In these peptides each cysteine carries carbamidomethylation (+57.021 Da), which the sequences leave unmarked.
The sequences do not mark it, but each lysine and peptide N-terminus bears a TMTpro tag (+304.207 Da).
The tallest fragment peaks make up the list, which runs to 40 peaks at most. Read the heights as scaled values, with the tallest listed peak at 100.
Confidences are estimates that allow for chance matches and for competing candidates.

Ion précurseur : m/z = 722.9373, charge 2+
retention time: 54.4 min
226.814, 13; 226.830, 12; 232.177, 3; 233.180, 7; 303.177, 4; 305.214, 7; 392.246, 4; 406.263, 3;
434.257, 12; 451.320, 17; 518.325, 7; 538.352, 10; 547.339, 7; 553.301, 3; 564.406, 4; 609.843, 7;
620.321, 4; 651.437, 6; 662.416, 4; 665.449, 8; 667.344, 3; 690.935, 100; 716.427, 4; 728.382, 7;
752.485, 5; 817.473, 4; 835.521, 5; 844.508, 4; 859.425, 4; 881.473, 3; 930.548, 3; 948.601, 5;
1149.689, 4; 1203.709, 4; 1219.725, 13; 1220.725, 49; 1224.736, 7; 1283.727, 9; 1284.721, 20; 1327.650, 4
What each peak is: {"y(1)": 451.32, "y(2)": 564.41, "y(3)": 665.45, "b(1)": 392.25, "b(3)": 667.34, "b(5)": 881.47, "b(4)-CH4SO": 716.43, "b(5)-CH4SO": 817.47, "precursor-CH4SO++": 690.94, "intact tag": 305.21}
Candidate: SQM(ox)ITLK [65%]; M(ox)TNLTLK [25%]
More than one sequence is compatible with the scan.
Neutral mass: 1443.860 Da

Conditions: Protease used: trypsin. MS instrument: Orbitrap Fusion Lumos.